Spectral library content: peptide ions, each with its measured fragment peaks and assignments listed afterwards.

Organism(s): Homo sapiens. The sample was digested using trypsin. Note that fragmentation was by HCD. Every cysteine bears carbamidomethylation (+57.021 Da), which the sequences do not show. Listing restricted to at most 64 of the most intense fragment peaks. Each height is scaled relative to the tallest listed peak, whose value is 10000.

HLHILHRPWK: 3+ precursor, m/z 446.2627
```text
1) 110.07 [8130] Imm-H
2) 129.10 [1493] y1-H2O
3) 130.09 [1142] y1-NH3
4) 138.07 [540]
5) 147.11 [891] y1
6) 149.02 [1122]
7) 149.04 [1801]
8) 166.06 [631]
9) 178.13 [1572]
10) 180.61 [543]
11) 223.15 [7583] a2
12) 225.04 [510]
13) 233.14 [477] b2-H2O
14) 234.12 [925]
15) 251.15 [10000] b2
16) 256.14 [591] int(PW-CO)
17) 261.13 [417]
18) 277.14 [1260]
19) 279.15 [505]
20) 284.14 [1046] int(PW)
21) 294.17 [1854] int(HR)
22) 298.16 [703]
23) 324.99 [471]
24) 325.99 [886]
25) 341.02 [1862]
26) 342.02 [4028]
27) 343.02 [2783]
28) 346.22 [1215]
29) 359.03 [3259]
30) 360.03 [7920]
31) 361.03 [5708]
32) 362.20 [1594] y5²⁺
33) 364.23 [1504] int(LHI)
34) 370.20 [7778] b3-H2O
35) 388.21 [2452] b3
36) 392.23 [3049]
37) 403.56 [468]
38) 407.25 [692] int(LHR)
39) 418.75 [545] y6²⁺
40) 430.09 [529]
41) 430.25 [1026] y3
42) 458.25 [501]
43) 473.30 [753] a4
44) 475.29 [522] y7²⁺
45) 479.77 [520]
46) 501.29 [2369] b4
47) 505.31 [470]
48) 543.82 [1322] y8²⁺
49) 568.34 [424] y4-H2O
50) 569.32 [490] y4-NH3
51) 586.34 [1479] y4
52) 595.31 [2119]
53) 600.36 [530] y9²⁺
54) 614.38 [612] b5
55) 705.39 [733]
56) 706.38 [709] y5-NH3
57) 708.39 [1764]
58) 723.40 [4531] y5
59) 818.48 [411]
60) 819.47 [555] y6-NH3
61) 821.48 [940]
62) 836.49 [3284] y6
63) 949.57 [1425] y7
64) 958.53 [468]
```
Probability: 99%